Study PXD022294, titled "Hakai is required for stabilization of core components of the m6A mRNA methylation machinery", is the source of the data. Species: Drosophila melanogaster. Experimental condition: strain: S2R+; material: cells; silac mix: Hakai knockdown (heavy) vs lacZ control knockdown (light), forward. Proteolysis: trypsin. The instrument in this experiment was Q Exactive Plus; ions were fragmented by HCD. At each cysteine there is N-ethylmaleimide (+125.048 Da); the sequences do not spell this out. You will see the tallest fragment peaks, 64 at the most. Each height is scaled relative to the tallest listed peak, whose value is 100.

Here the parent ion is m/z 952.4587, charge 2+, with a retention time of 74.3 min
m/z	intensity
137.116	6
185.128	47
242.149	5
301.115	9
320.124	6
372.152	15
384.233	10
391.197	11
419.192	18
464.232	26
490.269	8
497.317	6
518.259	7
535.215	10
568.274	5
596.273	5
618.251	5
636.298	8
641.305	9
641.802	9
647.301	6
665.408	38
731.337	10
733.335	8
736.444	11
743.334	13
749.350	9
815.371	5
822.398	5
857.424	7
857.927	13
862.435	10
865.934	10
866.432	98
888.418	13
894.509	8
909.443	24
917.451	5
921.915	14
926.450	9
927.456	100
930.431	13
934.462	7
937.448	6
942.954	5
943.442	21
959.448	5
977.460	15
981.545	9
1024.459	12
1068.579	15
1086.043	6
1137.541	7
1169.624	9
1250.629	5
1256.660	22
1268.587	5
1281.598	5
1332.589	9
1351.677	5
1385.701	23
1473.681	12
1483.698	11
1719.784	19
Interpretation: GDQAYTLLDSPNYR[Label:13C(6)15N(4)]DR[Label:13C(6)15N(4)] (almost certain)
Mods: a heavy SILAC label on R14 and a heavy SILAC label on R16
Molecular formula: C68[13C]12H122N16[15N]8O29
Error: +2.8 ppm
Intensity explained: 45%
Bonds covered: 8 of 15
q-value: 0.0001
Neutral mass: 1902.903 Da
Annotation:
137.116	6	none
185.128	47	y1
242.149	5	none
301.115	9	b3
320.124	6	none
372.152	15	b4
384.233	10	none
391.197	11	none
419.192	18	none
464.232	26	none
490.269	8	none
497.317	6	none
518.259	7	none
535.215	10	b5
568.274	5	none
596.273	5	none
618.251	5	b6-H2O
636.298	8	none
641.305	9	none
641.802	9	none
647.301	6	none
665.408	38	none
731.337	10	b7-H2O
733.335	8	none
736.444	11	none
743.334	13	none
749.350	9	b7
815.371	5	none
822.398	5	none
857.424	7	y14-H2O^2+
857.927	13	y14-NH3^2+
862.435	10	b8
865.934	10	none
866.432	98	y14^2+
888.418	13	none
894.509	8	none
909.443	24	y7-H2O
917.451	5	none
921.915	14	none
926.450	9	none
927.456	100	y7
930.431	13	none
934.462	7	none
937.448	6	none
942.954	5	none
943.442	21	none
959.448	5	b9-H2O
977.460	15	b9
981.545	9	none
1024.459	12	none
1068.579	15	none
1086.043	6	none
1137.541	7	none
1169.624	9	none
1250.629	5	none
1256.660	22	none
1268.587	5	none
1281.598	5	none
1332.589	9	none
1351.677	5	y11-H2O
1385.701	23	none
1473.681	12	none
1483.698	11	none
1719.784	19	b15